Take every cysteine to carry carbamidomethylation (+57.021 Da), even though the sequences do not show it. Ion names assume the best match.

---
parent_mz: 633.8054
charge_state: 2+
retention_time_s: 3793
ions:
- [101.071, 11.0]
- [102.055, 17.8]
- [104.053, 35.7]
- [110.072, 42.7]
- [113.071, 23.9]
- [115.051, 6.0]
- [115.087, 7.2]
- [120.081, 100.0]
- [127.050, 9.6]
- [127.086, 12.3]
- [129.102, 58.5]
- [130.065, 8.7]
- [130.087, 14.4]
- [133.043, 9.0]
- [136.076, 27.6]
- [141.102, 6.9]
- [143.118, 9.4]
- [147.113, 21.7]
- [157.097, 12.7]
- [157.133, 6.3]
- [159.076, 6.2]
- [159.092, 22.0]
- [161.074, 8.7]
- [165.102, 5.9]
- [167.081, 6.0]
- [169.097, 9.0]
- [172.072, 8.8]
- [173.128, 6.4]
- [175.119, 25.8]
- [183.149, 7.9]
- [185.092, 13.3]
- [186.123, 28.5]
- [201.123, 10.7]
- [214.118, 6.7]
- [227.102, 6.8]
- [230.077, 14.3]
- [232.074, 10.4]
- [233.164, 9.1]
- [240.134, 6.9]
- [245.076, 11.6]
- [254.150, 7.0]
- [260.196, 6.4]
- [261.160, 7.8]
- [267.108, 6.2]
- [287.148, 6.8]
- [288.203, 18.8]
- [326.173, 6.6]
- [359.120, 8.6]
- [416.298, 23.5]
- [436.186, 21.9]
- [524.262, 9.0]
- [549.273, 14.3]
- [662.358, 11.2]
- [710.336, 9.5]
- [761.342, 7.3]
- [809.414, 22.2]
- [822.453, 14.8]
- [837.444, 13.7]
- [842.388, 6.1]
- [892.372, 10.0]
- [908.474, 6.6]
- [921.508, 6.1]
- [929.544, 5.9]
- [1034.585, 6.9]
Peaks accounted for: 102.055 immonium E; 115.051 b2+; 120.081 immonium F; 129.102 y1-H2O+; 130.087 y1-NH3+; 133.043 immonium C(cam); 147.113 y1+; 230.077 b3+; 359.120 b4+; 436.186 y3+; 549.273 y4+; 662.358 y5+; 809.414 y6+
Proposed peptide: GGDEVFLLCEK
Match confidence: 99%
PTMs: only the fixed ones; Theoretical neutral mass: 1265.5962 Da; Precursor error: +0.0 ppm; Intensity explained: 35%; Backbone bonds with an ion: 8 of 10; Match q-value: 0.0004; Precursor neutral mass: 1265.596 Da; Residues whose order the peaks leave open: C9-E10

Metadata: The sample was prepared from Dreissena polymorpha. Protease for the digest: trypsin. Instrument of acquisition: Q Exactive.